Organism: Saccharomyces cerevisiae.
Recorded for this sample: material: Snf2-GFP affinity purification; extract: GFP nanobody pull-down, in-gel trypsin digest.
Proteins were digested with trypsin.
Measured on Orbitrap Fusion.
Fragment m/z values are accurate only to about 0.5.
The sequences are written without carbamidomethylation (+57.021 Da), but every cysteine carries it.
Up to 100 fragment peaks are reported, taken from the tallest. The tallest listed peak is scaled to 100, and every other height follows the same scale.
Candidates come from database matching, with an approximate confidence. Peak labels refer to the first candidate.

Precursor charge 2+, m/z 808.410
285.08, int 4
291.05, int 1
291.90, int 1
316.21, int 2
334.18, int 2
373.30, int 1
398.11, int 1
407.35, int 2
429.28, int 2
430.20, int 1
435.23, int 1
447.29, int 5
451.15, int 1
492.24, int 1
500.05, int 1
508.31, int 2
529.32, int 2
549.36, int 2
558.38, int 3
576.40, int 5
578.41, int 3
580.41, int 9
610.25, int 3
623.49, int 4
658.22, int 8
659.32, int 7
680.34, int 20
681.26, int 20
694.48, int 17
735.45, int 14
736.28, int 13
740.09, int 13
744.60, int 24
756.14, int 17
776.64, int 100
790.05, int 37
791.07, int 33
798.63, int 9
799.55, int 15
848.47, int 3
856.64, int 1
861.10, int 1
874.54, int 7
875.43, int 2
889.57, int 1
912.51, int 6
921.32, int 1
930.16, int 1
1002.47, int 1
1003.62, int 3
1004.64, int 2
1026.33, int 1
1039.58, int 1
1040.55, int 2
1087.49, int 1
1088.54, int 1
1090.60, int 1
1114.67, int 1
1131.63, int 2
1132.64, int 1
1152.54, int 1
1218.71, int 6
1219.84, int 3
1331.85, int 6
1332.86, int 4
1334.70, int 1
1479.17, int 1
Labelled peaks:
mz,ion
447.29,y4
576.40,y5
874.54,y8
1003.62,y9
1218.71,y11
1331.85,y12
740.09,y13(2+)
285.08,b2
912.51,b8
1040.55,b9
735.45,b13(2+)
429.28,y4-H2O
558.38,y5-H2O
875.43,y8 M+1
1004.64,y9 M+1
1219.84,y11 M+1
1332.86,y12 M+1
Possible identities:
#1 HM[+15.9949]ISQEGIKETQAK - 98%
PTMs: oxidation on M2 | Monoisotopic mass: 1614.8036 Da | Source protein: SWI/SNF chromatin-remodeling complex subunit SWI1 (SWI1, P09547) | Taxon: Saccharomyces cerevisiae | Residues whose order the peaks leave open: S4-Q5, G7-I8, T11-A13